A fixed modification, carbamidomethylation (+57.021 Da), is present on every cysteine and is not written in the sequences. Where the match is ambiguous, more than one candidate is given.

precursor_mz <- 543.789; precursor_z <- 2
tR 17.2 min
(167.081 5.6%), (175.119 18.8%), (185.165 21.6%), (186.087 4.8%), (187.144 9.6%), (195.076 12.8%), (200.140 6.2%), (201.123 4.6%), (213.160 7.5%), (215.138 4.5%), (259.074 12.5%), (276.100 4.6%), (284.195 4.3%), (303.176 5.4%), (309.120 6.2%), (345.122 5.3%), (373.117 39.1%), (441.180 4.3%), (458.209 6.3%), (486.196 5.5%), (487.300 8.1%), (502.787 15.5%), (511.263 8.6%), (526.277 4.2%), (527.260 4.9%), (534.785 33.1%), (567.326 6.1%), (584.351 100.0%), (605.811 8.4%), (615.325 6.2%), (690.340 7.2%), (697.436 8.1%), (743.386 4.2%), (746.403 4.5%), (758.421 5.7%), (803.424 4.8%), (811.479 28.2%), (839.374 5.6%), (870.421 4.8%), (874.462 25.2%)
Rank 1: QM(ox)NLPALQR [99%]
Explained intensity: 55%
Backbone bonds with an ion: 6 of 8
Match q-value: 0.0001
Measured neutral mass: 1085.563 Da
Order not shown by the fragments: Q1-M2, A6-L7
Fragment annotation: 175.119 -> y1; 259.074 -> b2-NH3; 276.100 -> b2; 303.176 -> y2; 373.117 -> b3-NH3; 487.300 -> y4; 534.785 -> precursor-H2O^2; 567.326 -> y5-NH3; 584.351 -> y5; 697.436 -> y6; 811.479 -> y7

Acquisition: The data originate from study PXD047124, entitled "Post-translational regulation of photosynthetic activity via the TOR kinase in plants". The sample derives from Nicotiana benthamiana. The sample: material: leaf; treatment: biotin labelling; extract: streptavidin enrichment of biotinylated proteins. Enzymatic digestion was performed using trypsin. Setup: Q Exactive, HCD.